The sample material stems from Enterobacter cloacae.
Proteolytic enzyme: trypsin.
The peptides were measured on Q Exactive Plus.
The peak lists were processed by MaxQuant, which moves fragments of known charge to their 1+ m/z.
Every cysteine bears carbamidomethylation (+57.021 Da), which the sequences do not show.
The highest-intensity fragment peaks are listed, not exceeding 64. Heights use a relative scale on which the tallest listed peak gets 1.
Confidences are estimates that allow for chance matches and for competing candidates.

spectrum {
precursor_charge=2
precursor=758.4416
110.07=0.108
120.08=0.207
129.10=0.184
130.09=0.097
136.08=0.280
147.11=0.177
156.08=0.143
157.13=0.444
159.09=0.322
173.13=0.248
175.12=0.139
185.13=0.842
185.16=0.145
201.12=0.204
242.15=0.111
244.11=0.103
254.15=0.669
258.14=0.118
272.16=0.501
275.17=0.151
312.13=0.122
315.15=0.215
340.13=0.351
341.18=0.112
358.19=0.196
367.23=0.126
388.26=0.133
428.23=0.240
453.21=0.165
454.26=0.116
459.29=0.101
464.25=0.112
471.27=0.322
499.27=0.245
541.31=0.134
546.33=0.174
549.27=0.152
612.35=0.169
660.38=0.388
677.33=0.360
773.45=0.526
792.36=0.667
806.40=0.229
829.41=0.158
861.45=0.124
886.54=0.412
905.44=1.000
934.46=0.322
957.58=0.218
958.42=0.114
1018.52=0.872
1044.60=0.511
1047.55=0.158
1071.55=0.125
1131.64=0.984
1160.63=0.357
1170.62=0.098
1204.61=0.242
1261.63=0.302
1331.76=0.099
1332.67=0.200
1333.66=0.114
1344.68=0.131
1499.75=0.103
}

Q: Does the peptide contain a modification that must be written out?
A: No reportable modification.

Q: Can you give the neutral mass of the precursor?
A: 1514.869 Da, found by subtracting 1.00728 from the m/z and multiplying the difference by 2.

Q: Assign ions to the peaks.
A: 129.10 (y1-H2O) | 130.09 (y1-NH3) | 147.11 (y1) | 157.13 (a2) | 173.13 (internal-SL-CO) | 185.13 (b2) | 201.12 (internal-SL) | 242.15 (internal-LQ) | 254.15 (b3-H2O) | 258.14 (y2-NH3) | 272.16 (b3) | 275.17 (y2) | 367.23 (b4-H2O) | 388.26 (y3) | 459.29 (y4) | 546.33 (y5) | 773.45 (y7) | 886.54 (y8) | 957.58 (y9) | 1044.60 (y10) | 1131.64 (y11) | 1331.76 (y13)

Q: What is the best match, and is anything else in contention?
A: LASLSSALLNSALQK 99%

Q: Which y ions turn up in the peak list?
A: y1, y2, y3, y4, y5, y7, y8, y9, y10, y11 and y13.

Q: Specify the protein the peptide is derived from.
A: Bifunctional protein PutA (putA, A0AB37VIL3), residues 630 to 644 (not unique: other genes encoding it, 3).

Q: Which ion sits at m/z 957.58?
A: At m/z 957.58: y9, corresponding to the last 9 residues (ALLNSALQK), charge 1+.